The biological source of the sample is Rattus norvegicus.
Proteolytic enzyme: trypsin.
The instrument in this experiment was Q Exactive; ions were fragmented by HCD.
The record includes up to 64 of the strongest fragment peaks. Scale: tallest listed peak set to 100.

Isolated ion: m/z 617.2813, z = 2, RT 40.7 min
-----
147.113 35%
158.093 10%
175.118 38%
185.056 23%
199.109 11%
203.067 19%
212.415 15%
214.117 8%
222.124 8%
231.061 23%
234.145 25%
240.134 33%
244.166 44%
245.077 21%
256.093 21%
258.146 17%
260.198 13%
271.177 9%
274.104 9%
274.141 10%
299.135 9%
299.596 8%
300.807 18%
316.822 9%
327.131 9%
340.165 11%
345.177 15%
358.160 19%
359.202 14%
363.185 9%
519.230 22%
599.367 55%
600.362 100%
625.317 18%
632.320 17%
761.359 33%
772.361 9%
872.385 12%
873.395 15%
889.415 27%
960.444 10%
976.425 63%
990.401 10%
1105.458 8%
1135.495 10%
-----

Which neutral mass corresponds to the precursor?
The value is 1232.548 Da, the product of (m/z − 1.00728) and 2.

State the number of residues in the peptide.
Its length is 11 residues.

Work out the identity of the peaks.
158.093 [y1-NH3], 175.118 [y1], 256.093 [b3-H2O], 274.104 [b3], 327.131 [b4-H2O], 359.202 [y3], 519.230 [y4], 632.320 [y5], 761.359 [y6], 872.385 [y7-NH3], 889.415 [y7], 960.444 [y8]

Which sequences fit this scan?
GDTAQEIC[+57.0215]SPR
Chance of being right: 99%
Other candidates: none